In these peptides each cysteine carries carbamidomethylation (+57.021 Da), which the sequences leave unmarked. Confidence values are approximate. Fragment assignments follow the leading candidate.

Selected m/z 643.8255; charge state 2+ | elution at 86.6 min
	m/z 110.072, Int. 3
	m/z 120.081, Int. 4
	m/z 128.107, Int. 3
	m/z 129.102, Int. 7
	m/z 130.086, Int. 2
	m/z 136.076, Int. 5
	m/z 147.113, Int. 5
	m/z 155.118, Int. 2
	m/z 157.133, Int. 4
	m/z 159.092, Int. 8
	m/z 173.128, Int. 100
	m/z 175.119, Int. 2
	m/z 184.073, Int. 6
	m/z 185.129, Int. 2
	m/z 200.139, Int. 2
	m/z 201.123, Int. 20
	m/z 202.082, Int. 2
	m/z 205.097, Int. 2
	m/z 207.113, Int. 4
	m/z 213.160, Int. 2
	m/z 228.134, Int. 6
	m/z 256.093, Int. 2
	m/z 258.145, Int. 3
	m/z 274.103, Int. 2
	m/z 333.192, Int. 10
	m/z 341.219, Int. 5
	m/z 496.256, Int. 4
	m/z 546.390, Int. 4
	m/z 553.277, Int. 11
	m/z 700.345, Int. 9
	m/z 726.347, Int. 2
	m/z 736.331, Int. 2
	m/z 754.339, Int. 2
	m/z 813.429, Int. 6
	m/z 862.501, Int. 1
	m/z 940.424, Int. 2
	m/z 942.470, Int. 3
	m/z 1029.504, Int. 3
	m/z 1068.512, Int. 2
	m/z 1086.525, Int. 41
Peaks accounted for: 147.113 (y1); 333.192 (y2); 496.256 (y3); 553.277 (y4); 700.345 (y5); 813.429 (y6); 942.470 (y7); 1029.504 (y8); 1086.525 (y9); 201.123 (b2); 258.145 (b3); 129.102 (y1-H2O); 130.086 (y1-NH3); 1068.512 (y9-H2O); 173.128 (a2); 205.097 (FG internal); 256.093 (GSE-H2O internal); 274.103 (GSE internal); 120.081 (immonium F); 136.076 (immonium Y); 159.092 (immonium W)
Likeliest peptide: TVGSELFGYWK - 0.99
PTMs: none | Organism: Phaffia rhodozyma | Observed mass: 1285.636 Da | Stretches of unproven order: T1-V2

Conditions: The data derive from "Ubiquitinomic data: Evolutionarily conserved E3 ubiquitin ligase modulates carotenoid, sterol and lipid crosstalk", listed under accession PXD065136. The sample analysed here came from Phaffia rhodozyma. Sample conditions: strain: CBS 6938; genotype: wild type; material: cells; time: 12 h culture; extract: K-ε-GG ubiquitin remnant peptide enrichment. Digested with trypsin. Instrument: Q Exactive HF-X; fragmentation: HCD.